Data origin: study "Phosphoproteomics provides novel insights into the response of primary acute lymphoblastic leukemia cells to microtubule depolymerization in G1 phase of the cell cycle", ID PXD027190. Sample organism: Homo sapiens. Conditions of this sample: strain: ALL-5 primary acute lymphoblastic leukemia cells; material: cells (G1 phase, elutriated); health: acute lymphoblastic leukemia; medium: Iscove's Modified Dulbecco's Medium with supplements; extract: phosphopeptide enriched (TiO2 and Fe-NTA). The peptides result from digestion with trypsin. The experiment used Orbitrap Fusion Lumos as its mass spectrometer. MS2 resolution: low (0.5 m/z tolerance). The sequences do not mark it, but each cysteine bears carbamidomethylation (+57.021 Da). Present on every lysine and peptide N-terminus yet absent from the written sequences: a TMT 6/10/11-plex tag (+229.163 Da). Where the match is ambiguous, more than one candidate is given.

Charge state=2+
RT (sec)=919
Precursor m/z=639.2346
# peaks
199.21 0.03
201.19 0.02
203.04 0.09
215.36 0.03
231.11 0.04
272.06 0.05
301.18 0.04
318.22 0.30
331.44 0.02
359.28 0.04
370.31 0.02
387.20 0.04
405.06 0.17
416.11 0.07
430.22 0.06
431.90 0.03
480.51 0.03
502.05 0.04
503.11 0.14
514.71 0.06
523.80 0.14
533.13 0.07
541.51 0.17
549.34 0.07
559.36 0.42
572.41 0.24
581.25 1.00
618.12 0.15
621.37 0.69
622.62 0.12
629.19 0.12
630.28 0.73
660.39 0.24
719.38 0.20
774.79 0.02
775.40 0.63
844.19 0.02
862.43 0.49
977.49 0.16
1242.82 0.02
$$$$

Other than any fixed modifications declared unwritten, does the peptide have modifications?
Yes - phosphorylation on S8.

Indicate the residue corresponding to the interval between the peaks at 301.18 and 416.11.
The observed gap, 114.93, agrees with the residue mass of aspartate (D), 115.03.

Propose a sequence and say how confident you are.
EAETDSDS(ph)D
P(correct): 0.99

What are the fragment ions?
203.04 is y2-H3PO4; 301.18 is y2; 318.22 is y3-H3PO4; 359.28 is b1; 405.06 is y4-H3PO4; 416.11 is y3; 430.22 is b2; 503.11 is y4; 559.36 is b3; 618.12 is y5; 621.37 is y6-H3PO4; 630.28 is precursor-H2O++; 660.39 is b4; 719.38 is y6; 775.40 is b5; 862.43 is b6; 977.49 is b7